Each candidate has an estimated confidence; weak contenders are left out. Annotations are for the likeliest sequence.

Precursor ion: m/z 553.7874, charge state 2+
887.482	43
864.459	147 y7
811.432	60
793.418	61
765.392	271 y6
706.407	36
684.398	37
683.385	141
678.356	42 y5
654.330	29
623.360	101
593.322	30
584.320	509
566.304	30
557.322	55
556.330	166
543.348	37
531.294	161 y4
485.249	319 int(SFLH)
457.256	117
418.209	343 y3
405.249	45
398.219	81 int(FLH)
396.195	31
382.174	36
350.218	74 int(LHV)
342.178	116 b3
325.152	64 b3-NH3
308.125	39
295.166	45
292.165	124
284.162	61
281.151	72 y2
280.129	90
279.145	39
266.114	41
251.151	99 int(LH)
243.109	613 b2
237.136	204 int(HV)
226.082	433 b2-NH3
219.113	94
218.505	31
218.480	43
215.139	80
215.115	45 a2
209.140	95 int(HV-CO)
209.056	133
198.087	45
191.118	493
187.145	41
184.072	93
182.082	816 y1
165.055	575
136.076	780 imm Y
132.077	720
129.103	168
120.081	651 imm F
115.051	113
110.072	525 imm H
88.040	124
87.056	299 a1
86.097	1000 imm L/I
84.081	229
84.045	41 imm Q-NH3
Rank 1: NQVSFLHVY
Certainty: almost certain
Calculated mass: 1105.5556 Da
Error: +4.2 ppm
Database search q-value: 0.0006
Protein: Very long chain fatty acid elongase 4 (ELOVL4, Q9GZR5)
Position in protein: 152-160
Species: Homo sapiens
Observed mass: 1105.560 Da
Residues whose order the peaks leave open: N1-Q2

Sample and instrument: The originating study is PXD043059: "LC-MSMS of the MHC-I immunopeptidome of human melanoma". Sample origin: Homo sapiens. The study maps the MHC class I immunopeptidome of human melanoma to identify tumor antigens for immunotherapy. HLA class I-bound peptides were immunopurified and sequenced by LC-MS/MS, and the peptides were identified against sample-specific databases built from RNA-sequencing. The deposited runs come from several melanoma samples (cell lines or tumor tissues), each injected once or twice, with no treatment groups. Experimental condition: extract: MHC class I immunoprecipitated peptides. Keep in mind that nobody digested this sample with a protease before measuring it. The instrument used was orbitrap.